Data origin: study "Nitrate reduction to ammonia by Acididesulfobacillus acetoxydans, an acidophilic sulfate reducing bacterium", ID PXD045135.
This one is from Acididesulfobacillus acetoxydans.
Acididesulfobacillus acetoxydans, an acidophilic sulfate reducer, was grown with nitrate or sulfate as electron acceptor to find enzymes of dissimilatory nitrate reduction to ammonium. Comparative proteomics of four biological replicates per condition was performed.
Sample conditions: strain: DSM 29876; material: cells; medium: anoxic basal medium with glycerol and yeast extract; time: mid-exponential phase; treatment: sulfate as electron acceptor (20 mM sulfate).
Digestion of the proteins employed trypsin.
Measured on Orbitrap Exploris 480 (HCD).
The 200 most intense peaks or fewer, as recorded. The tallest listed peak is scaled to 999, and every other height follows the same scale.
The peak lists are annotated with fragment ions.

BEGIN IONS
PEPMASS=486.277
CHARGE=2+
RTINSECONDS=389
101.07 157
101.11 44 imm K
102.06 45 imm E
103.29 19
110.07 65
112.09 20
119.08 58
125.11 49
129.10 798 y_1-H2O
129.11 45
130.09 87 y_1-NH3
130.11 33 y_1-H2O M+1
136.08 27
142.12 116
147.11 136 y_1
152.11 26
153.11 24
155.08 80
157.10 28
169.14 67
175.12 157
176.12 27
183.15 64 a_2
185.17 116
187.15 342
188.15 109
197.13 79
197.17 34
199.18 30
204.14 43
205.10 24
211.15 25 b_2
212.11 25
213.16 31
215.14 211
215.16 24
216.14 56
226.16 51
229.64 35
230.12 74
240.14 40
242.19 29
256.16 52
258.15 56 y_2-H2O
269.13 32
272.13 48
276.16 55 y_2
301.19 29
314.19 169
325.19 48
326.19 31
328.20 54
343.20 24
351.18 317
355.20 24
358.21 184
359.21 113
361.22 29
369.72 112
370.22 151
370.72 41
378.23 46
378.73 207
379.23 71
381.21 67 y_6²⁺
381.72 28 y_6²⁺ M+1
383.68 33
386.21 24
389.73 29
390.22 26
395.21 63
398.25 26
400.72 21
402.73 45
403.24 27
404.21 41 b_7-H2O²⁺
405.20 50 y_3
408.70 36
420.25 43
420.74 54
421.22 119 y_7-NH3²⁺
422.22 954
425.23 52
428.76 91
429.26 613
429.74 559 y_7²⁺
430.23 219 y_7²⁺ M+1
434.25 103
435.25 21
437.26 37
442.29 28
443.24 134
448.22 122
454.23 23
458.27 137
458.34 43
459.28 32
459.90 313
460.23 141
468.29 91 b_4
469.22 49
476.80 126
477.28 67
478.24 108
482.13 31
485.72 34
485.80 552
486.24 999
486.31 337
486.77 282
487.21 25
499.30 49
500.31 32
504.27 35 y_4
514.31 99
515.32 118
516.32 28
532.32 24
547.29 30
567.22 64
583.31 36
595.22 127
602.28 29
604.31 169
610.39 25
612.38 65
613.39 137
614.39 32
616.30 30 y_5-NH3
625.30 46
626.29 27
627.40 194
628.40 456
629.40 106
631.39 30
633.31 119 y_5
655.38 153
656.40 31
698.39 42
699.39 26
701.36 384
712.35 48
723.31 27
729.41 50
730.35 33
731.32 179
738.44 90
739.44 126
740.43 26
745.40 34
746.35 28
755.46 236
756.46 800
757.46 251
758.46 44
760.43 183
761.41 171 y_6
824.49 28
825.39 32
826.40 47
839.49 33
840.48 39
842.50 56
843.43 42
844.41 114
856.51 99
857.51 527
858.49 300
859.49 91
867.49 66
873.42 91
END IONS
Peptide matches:
1) LPKEVEEK (confidence 0.90)
Modified residues: none
Elemental formula: C43H74N10O15
Monoisotopic mass: 970.5335 Da
Protein match: Lon protease (lon, A0A8S0WDQ5)
Position in protein: 260-267
Likely co-fragmented peptide: LTQLRPGGK [z=2] - 204.14 [y_2] | 215.14 [b_2] | 343.20 [b_3] | 358.21 [y_4] | 612.38 [b_5] | 627.40 [y_6] | 755.46 [y_7] | 856.51 [y_8]